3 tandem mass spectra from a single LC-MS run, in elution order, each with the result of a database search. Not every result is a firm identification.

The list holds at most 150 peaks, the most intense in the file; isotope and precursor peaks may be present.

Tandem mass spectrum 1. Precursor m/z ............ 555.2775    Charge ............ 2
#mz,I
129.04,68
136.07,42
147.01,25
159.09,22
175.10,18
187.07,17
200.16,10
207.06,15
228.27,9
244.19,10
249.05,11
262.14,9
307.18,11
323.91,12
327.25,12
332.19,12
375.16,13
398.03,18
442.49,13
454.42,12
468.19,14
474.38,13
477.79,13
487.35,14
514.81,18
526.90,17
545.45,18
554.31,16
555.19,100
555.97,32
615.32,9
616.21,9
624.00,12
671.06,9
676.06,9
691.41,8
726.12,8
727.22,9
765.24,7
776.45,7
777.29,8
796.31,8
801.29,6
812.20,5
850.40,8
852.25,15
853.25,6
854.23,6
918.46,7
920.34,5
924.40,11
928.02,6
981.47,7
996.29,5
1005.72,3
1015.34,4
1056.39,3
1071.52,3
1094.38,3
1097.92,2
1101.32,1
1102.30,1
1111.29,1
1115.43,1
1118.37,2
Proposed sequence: GAEGSSFVIDK
Estimated confidence: 0.98
Modified residues: none; Precursor mass error: +0.4 ppm; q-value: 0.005
Ion assignments:
m/z 129.04: b_2
m/z 147.01: y_1
m/z 262.14: y_2
m/z 375.16: y_3
m/z 474.38: y_4
m/z 526.90: y_10^2
m/z 852.25: y_8
m/z 853.25: y_8+i
m/z 981.47: y_9

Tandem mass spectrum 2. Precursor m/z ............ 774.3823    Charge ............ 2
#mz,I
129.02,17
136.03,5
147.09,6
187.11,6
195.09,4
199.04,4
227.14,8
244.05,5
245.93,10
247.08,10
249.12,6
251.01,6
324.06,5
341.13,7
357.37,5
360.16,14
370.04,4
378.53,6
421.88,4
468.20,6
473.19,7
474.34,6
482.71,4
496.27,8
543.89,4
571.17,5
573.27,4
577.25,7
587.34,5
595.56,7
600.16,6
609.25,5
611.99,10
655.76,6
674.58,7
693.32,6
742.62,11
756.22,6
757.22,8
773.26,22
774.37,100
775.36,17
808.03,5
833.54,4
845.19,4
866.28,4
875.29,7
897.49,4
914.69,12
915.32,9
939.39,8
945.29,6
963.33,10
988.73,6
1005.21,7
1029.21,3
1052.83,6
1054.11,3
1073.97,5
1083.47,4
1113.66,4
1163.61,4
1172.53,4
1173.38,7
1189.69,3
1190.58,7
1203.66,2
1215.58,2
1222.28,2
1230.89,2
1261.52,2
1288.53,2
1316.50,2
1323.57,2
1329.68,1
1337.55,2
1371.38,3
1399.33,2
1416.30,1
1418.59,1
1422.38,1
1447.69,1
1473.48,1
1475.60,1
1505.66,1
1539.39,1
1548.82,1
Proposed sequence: none found

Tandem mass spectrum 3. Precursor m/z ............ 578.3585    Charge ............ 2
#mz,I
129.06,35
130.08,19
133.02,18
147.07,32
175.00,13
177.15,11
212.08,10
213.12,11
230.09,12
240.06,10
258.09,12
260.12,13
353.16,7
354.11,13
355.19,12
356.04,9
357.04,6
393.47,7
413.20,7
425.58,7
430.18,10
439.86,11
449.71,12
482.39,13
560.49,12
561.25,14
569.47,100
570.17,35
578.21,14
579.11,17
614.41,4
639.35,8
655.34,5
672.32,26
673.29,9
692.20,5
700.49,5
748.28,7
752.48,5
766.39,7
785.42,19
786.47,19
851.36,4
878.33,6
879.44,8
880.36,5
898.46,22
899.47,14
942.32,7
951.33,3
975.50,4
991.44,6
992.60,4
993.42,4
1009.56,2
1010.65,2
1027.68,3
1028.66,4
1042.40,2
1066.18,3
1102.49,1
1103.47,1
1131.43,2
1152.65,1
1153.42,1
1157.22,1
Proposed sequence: QKIIDAQVIK
Estimated confidence: 0.90
Modified residues: none; Precursor mass error: +0.1 ppm; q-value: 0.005
Ion assignments:
m/z 129.06: y_1-H2O
m/z 147.07: y_1
m/z 240.06: b_2-NH3
m/z 260.12: y_2
m/z 353.16: b_3-NH3
m/z 569.47: precursor-H2O^2
m/z 570.17: precursor-NH3^2
m/z 655.34: y_6-H2O
m/z 878.33: b_8-H2O
m/z 879.44: b_8-NH3
m/z 880.36: b_8-NH3+i
m/z 991.44: b_9-H2O
m/z 1010.65: y_9-NH3
m/z 1027.68: y_9

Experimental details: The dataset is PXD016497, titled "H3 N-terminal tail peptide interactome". This one is from Xenopus laevis. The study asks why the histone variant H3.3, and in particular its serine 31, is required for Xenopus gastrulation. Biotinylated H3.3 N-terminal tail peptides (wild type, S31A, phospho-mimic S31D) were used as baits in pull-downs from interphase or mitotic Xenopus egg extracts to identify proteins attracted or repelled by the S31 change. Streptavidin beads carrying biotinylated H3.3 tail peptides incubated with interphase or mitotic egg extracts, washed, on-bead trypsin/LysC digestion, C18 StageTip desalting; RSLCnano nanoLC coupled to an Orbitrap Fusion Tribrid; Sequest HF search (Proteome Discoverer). The digesting enzyme was trypsin. Frag. method: HCD. Low-resolution MS/MS; allow 0.5 m/z on fragment masses.